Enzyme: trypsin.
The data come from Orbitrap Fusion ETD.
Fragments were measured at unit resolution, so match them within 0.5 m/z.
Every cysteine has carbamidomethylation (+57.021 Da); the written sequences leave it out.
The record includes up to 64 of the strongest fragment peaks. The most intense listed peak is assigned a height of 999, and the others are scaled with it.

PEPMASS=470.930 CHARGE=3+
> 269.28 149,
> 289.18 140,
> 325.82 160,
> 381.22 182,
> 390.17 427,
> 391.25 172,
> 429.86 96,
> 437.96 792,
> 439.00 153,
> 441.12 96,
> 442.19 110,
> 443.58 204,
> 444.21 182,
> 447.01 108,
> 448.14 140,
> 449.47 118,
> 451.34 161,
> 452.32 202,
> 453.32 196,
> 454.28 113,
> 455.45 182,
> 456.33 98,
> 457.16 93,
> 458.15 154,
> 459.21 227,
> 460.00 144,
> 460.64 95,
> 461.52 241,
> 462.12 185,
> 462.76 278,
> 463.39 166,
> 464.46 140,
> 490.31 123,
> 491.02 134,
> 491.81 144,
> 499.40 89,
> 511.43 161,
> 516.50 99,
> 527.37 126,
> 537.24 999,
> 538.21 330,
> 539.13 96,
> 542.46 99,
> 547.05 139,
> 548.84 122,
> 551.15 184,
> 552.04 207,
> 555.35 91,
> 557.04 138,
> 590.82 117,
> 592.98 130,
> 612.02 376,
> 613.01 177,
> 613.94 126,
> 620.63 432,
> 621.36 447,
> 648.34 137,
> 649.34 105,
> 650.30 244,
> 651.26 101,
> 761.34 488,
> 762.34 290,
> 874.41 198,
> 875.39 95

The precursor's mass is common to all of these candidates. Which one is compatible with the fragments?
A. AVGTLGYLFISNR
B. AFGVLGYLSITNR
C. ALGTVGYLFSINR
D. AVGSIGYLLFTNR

D = AVGSIGYLLFTNR. Series b and y, matched ions: 5 for A, 4 for B, 5 for C and 13 for D.

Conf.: 99%
Ion assignments: 289.18 -> y2+, 381.22 -> b8++, 390.17 -> y3+, 437.96 -> b9++, 511.43 -> b10++, 537.24 -> y4+, 538.21 -> y4+ isotope, 548.84 -> y9++, 620.63 -> y11++, 648.34 -> b7+, 650.30 -> y5+, 651.26 -> y5+ isotope, 761.34 -> b8+, 762.34 -> b8+ isotope, 874.41 -> b9+, 875.39 -> b9+ isotope